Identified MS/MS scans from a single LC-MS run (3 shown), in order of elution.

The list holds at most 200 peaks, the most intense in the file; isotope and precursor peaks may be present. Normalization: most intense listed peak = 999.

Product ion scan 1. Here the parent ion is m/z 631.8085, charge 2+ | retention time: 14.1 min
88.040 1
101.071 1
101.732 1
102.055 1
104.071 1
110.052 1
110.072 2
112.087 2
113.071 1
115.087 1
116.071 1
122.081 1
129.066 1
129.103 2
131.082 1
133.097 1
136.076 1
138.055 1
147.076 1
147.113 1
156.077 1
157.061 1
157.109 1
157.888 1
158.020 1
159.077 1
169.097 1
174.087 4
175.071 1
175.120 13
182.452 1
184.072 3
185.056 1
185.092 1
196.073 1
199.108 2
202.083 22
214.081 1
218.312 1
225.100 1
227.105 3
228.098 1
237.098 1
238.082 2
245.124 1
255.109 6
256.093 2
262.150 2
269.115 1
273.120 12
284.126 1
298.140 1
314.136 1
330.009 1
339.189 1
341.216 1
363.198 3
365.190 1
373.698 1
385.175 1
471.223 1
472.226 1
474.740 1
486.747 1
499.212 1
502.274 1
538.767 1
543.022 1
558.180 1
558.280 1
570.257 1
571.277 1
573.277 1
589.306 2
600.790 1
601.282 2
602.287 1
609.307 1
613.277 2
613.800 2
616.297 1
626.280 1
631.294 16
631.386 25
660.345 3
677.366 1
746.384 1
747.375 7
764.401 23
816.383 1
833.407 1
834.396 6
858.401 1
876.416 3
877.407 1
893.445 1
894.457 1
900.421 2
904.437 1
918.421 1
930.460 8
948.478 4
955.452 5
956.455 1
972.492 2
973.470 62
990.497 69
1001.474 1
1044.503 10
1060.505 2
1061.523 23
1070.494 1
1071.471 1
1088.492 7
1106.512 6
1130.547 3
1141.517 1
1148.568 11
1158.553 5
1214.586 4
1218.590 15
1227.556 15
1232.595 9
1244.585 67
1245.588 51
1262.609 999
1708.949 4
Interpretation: NSAPESASRTSR [probable]
Explained peaks: 102.055 [imm. E]; 112.087 [imm. R-NH3]; 157.109 [y1-H2O+]; 174.087 [a2+]; 175.120 [y1+]; 184.072 [b2-H2O+]; 185.056 [b2-NH3+]; 202.083 [b2+]; 245.124 [a3+]; 255.109 [b3-H2O+]; 256.093 [b3-NH3+]; 262.150 [y2+]; 273.120 [b3+]; 339.189 [y6++]; 363.198 [y3+]; 373.698 [y7-H2O++]; 471.223 [a5+]; 472.226 [a5+ iso1]; 486.747 [y9-H2O++]; 499.212 [b5+]; 502.274 [y4-NH3+]; 589.306 [y5-NH3+]; 660.345 [y6-NH3+]; 677.366 [y6+]; 746.384 [y7-H2O+]; 747.375 [y7-NH3+]; 764.401 [y7+]; 876.416 [y8-NH3+]; 893.445 [y8+]; 900.421 [b9+]; 972.492 [y9-H2O+]; 973.470 [y9-NH3+]; 990.497 [y9+]; 1001.474 [b10+]; 1044.503 [y10-NH3+]; 1060.505 [a11+]; 1070.494 [b11-H2O+]; 1071.471 [b11-NH3+]; 1088.492 [b11+]; 1130.547 [y11-H2O+]; 1148.568 [y11+]; 1262.609 [precursor+]

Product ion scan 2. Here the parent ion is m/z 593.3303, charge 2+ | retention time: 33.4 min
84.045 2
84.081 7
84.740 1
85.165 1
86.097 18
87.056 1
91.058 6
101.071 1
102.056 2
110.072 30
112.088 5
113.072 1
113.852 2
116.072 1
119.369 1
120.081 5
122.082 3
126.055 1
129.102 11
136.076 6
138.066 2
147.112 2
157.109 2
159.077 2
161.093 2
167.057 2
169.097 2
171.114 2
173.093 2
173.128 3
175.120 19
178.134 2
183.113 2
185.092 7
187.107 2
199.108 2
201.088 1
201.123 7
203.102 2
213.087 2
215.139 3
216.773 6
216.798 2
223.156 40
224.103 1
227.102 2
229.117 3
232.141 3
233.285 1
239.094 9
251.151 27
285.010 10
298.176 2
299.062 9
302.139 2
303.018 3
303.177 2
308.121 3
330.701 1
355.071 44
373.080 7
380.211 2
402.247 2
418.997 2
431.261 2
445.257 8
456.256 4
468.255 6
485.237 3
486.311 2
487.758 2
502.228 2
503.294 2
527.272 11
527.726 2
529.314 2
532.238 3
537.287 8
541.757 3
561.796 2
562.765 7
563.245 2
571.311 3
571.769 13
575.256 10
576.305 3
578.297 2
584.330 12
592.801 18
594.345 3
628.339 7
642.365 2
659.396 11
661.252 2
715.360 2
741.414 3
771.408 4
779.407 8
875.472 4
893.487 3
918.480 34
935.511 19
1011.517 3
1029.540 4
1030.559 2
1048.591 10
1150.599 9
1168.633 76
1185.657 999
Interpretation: HIFETRVAGR [probable]
Explained peaks: 84.045 [imm. E-H2O]; 86.097 [imm. L/I]; 102.056 [imm. E]; 110.072 [imm. H]; 112.088 [imm. R-NH3]; 120.081 [imm. F]; 157.109 [y1-H2O+]; 175.120 [y1+]; 223.156 [a2+]; 232.141 [y2+]; 251.151 [b2+]; 303.177 [y3+]; 380.211 [b3-H2O+]; 402.247 [y4+]; 468.255 [y8++]; 584.330 [precursor-H2O++]; 642.365 [y6-NH3+]; 659.396 [y6+]; 771.408 [y7-NH3+]; 918.480 [y8-NH3+]; 935.511 [y8+]; 1011.517 [b9+]; 1030.559 [y9-H2O+]; 1048.591 [y9+]

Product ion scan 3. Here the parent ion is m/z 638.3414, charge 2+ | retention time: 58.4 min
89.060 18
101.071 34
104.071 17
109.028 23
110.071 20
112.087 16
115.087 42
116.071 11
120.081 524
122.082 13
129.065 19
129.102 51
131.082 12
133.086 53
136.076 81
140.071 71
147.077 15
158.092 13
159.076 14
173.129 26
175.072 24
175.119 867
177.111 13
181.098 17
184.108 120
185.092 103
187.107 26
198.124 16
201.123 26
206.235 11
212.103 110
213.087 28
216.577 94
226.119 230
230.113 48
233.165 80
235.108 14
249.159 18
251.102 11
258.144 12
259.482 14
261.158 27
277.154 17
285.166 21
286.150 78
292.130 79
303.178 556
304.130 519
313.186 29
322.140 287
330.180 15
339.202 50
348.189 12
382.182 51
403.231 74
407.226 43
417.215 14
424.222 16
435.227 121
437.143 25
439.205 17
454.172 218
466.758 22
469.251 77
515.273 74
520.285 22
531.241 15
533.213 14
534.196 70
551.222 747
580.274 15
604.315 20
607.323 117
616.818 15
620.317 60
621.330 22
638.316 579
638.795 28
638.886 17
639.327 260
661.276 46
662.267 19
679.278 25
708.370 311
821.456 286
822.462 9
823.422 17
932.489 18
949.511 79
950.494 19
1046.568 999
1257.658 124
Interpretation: QTPQLTSTIMR [secure]
Explained peaks: 101.071 [a1+]; 112.087 [imm. R-NH3]; 158.092 [y1-NH3+]; 175.119 [y1+]; 212.103 [b2-H2O+]; 213.087 [b2-NH3+]; 230.113 [b2+]; 339.202 [int(PQL)]; 515.273 [y9-NH3++]; 520.285 [y4+]; 607.323 [y5+]; 708.370 [y6+]; 821.456 [y7+]; 822.462 [y7+ iso1]; 932.489 [y8-NH3+]; 949.511 [y8+]; 1046.568 [y9+]

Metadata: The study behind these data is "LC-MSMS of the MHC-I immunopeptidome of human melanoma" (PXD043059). Organism of origin: Homo sapiens. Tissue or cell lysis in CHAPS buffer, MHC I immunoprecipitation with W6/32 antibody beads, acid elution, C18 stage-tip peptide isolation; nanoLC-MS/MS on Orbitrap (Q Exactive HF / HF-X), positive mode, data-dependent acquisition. Recorded for this sample: extract: MHC class I immunoprecipitated peptides. No enzymatic digestion preceded the measurement of these peptides.